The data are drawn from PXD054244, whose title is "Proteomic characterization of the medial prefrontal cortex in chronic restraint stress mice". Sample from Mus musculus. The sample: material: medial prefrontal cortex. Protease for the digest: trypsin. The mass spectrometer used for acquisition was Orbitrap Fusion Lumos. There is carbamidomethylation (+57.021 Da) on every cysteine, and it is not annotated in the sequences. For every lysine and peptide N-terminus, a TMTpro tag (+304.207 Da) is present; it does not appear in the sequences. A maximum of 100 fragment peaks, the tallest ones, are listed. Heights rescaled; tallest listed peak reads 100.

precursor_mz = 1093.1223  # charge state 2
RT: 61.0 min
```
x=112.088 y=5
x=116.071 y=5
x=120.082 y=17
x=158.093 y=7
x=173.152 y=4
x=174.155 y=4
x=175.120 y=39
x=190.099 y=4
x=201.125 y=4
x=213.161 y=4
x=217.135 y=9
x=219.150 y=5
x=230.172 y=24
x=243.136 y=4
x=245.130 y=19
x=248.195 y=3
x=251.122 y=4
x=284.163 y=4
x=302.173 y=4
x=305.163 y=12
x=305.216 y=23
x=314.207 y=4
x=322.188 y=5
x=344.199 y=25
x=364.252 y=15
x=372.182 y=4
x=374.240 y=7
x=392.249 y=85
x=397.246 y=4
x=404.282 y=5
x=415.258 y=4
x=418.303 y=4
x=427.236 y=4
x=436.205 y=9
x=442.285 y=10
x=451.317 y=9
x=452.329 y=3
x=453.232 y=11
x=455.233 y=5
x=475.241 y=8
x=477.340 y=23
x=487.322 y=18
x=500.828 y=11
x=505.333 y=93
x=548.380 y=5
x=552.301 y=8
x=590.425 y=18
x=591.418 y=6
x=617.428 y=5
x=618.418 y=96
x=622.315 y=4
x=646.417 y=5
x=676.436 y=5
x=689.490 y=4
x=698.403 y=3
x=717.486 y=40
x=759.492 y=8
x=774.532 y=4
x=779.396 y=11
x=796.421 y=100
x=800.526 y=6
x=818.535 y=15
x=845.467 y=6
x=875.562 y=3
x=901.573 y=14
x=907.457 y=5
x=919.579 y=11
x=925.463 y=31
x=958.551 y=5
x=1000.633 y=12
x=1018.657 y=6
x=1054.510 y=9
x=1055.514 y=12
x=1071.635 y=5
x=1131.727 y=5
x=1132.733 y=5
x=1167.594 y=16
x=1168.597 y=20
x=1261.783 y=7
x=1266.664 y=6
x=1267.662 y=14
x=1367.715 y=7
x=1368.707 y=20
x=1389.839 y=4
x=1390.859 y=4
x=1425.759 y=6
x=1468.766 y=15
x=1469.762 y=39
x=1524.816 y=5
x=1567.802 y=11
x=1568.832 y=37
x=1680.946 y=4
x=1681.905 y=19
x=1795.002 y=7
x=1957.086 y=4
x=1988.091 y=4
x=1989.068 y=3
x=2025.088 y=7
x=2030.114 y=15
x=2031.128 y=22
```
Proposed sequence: SLIVTTVLEEPFVMFR (prob. 99%)
Modifications: only the fixed ones
Calculated monoisotopic mass: 2184.2189 Da
Explained intensity: 68%
Bond coverage: 14 of 15
Precursor neutral mass: 2184.230 Da
Order taken from the database: P11-F12
Annotation: [(112.088, "imm. R-17"), (120.082, "imm. F"), (158.093, "y1-17"), (175.120, "y1"), (201.125, "internal VT"), (213.161, "internal IV"), (217.135, "internal PF-28"), (243.136, "internal LE"), (245.130, "internal PF"), (284.163, "internal VTT-18"), (302.173, "internal VTT"), (305.163, "y2-17"), (305.216, "intact tag"), (314.207, "internal IVT"), (322.188, "y2"), (344.199, "internal PFV"), (364.252, "a1"), (392.249, "b1"), (415.258, "internal IVTT"), (436.205, "y3-17"), (453.232, "y3"), (475.241, "internal PFVM"), (477.340, "a2"), (487.322, "b2-18"), (505.333, "b2"), (552.301, "y4"), (590.425, "a3"), (618.418, "b3"), (689.490, "a4"), (717.486, "b4"), (779.396, "y6-17"), (796.421, "y6"), (800.526, "b5-18"), (818.535, "b5"), (901.573, "b6-18"), (907.457, "y7-18"), (919.579, "b6"), (925.463, "y7"), (1000.633, "b7-18"), (1018.657, "b7"), (1054.510, "y8"), (1131.727, "b8"), (1132.733, "b8 isotope"), (1167.594, "y9"), (1168.597, "y9 isotope"), (1266.664, "y10"), (1367.715, "y11"), (1389.839, "b10"), (1468.766, "y12")]